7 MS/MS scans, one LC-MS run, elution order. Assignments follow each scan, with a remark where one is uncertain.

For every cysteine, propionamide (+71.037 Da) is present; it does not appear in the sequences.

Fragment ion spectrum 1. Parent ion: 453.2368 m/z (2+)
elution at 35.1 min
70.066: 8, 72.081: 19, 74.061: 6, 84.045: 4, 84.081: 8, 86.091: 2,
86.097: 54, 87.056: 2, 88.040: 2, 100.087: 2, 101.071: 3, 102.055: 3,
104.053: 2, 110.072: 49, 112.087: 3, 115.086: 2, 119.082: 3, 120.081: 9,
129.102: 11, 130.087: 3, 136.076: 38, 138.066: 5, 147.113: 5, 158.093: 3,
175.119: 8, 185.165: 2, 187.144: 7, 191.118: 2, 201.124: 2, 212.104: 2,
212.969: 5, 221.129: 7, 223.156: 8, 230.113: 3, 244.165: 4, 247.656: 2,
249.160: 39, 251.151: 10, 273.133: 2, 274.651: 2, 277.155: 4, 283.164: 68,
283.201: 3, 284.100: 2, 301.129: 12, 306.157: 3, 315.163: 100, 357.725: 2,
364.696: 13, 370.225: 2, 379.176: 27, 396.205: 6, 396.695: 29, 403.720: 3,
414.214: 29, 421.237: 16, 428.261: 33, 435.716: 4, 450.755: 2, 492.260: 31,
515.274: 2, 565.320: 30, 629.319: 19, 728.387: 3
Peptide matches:
* LYHLGM[+15.9949]R, 98%
Formula: C40H64N12O10S
Termini: one end was not made by the enzyme
Fragment annotation:
m/z 315.163: y5^2
m/z 283.164: y5-64^2
m/z 86.097: imm L/I
m/z 110.072: imm H
m/z 249.160: a2
m/z 136.076: imm Y
m/z 428.261: y4-64
m/z 492.260: y4
m/z 565.320: y5-64
m/z 414.214: b3
m/z 396.695: y6^2
m/z 379.176: y3
m/z 629.319: y5
m/z 421.237: p-64^2
m/z 364.696: y6-64^2
m/z 301.129: int(YH)
m/z 251.151: int(HL)
m/z 175.119: y1
m/z 223.156: int(HL-28)
m/z 396.205: b3-18
m/z 277.155: b2
m/z 728.387: y6-64
m/z 112.087: imm R-17
m/z 158.093: y1-17
m/z 104.053: imm M
m/z 273.133: int(YH-28)

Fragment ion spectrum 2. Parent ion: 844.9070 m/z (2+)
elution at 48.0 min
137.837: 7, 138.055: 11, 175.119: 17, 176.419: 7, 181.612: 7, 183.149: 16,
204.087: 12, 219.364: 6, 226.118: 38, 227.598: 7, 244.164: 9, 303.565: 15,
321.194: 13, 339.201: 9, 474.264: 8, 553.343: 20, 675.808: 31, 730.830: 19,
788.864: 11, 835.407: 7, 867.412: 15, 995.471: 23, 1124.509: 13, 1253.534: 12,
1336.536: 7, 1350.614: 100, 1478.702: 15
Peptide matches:
* LPQPEEGATYEGIQ[+0.9840]R, 95%
Formula: C73H113N19O27
Fragment annotation:
m/z 1350.614: y12
m/z 226.118: int(PQ)
m/z 675.808: y12^2
m/z 995.471: y9
m/z 730.830: y13-18^2
m/z 175.119: y1
m/z 183.149: a2
m/z 867.412: y7
m/z 1124.509: y10
m/z 321.194: b3-18
m/z 1253.534: y11
m/z 339.201: b3
m/z 474.264: y4

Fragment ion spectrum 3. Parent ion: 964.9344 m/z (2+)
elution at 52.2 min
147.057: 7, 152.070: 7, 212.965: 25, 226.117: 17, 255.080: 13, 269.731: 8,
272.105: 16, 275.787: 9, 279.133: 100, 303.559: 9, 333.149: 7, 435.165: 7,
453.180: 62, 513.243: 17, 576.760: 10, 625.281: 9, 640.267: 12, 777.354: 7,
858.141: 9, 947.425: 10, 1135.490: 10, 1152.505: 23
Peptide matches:
* CPGALPEGQNNPQVCPY, 90%
Formula: C82H125N23O27S2
Termini: one end was not made by the enzyme
Fragment annotation:
m/z 279.133: y2
m/z 453.180: y3
m/z 1152.505: b11
m/z 226.117: int(PQ)
m/z 513.243: b5
m/z 272.105: b2
m/z 640.267: int(PEGQNN)
m/z 1135.490: b11-17
m/z 435.165: y3-18
m/z 147.057: a1
m/z 777.354: y6

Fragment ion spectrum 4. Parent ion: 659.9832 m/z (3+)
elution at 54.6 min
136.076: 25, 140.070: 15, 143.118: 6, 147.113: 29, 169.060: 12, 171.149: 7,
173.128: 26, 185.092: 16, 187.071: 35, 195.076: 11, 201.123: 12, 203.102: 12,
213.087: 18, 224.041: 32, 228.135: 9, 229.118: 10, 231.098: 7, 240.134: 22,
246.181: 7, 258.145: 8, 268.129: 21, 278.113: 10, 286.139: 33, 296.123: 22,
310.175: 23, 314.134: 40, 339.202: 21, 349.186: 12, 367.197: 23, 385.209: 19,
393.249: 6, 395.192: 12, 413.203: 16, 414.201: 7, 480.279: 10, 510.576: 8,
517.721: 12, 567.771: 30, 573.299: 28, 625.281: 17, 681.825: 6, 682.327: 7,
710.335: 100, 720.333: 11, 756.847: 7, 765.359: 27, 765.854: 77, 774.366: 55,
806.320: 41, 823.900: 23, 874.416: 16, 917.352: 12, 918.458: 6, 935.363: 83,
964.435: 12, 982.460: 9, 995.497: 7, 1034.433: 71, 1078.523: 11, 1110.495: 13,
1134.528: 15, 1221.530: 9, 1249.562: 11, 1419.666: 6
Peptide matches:
* VEHTQCILYVM[+15.9949]PETAR isolated at M+1, 30%
* VEHTQ[+0.9840]CILYVM[+15.9949]PETAR, 10%
Deamidation and a 13C precursor both add about 1 Da.
Fragment annotation, taking the likeliest candidate:
m/z 573.299: y5
m/z 136.076: imm Y
m/z 201.123: a2
m/z 1078.523: y9-17
m/z 720.333: y6
m/z 229.118: b2
m/z 982.460: y8
m/z 995.497: b8

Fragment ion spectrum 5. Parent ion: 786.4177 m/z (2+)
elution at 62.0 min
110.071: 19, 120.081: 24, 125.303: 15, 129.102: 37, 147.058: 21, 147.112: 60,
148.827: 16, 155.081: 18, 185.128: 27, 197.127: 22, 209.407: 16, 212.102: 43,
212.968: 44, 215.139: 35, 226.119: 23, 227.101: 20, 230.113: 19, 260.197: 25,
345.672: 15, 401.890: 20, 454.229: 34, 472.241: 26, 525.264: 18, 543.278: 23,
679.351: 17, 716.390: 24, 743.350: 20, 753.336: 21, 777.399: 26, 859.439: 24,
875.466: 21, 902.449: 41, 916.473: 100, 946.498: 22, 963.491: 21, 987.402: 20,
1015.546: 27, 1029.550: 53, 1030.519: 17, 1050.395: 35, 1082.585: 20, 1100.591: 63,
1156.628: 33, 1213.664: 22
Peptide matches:
* ASAELALGE[+14.0157]NNEVLK, 85%
Formula: C67H114N18O25
Fragment annotation:
m/z 916.473: y8
m/z 1100.591: y10
m/z 147.112: y1
m/z 1029.550: y9
m/z 212.102: b3-18
m/z 129.102: y1-18
m/z 454.229: b5-18
m/z 185.128: int(LA)
m/z 472.241: b5
m/z 777.399: p-18^2
m/z 260.197: y2
m/z 859.439: y7
m/z 716.390: y6
m/z 543.278: b6
m/z 1213.664: y11
m/z 1082.585: y10-18
m/z 230.113: b3
m/z 525.264: b6-18

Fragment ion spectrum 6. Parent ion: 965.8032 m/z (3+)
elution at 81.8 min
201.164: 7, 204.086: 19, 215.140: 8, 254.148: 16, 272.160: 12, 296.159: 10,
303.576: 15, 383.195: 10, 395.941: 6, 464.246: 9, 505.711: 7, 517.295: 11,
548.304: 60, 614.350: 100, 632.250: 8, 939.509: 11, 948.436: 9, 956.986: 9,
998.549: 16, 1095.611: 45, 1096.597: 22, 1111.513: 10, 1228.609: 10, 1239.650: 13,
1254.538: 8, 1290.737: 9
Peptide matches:
* ASLLFEDDADSGSSLFGSPPTSVPPATTK isolated at M+1, 60%
Fragment annotation:
m/z 614.350: y6
m/z 548.304: y11^2
m/z 1095.611: y11
m/z 998.549: y10
m/z 254.148: b3-18
m/z 1239.650: y13
m/z 272.160: b3
m/z 517.295: y5
m/z 296.159: int(PPT)

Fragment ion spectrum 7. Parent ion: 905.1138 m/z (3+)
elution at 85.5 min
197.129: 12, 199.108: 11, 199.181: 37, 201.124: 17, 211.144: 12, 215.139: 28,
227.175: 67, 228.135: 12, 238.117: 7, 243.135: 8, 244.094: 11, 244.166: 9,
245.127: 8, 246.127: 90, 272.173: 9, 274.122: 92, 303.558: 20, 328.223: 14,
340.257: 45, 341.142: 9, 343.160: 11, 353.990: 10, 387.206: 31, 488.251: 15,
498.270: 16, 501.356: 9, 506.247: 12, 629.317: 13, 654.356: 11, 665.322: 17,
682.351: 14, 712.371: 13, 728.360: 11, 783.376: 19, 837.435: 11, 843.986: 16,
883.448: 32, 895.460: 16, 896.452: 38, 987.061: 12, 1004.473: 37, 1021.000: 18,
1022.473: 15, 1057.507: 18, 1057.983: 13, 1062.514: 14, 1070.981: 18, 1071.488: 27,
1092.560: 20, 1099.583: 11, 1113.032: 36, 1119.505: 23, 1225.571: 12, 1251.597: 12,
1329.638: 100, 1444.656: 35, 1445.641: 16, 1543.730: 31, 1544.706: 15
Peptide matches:
* CVLTPSPTWIVDPIDGTCNFVHR isolated at M+1, 90%
Formula: C121H186N32O35S2
Fragment annotation:
m/z 1329.638: y11
m/z 274.122: b2
m/z 246.127: a2
m/z 1004.473: y8
m/z 1113.032: y19^2
m/z 1444.656: y12
m/z 387.206: b3
m/z 1543.730: y13
m/z 1119.505: y9
m/z 1021.000: y17^2
m/z 665.322: y11^2
m/z 498.270: int(PTWI)
m/z 488.251: b4
m/z 682.351: int(PSPTWI)
m/z 712.371: int(PTWIVD)

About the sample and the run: The specimen is from Bos taurus. Recorded for this sample: strain: German Holstein; material: kidney cortex and medulla; medium: total mixed ration, 15% crude protein. Proteolysis was carried out with trypsin. Tandem mass spectra were obtained on Q Exactive HF.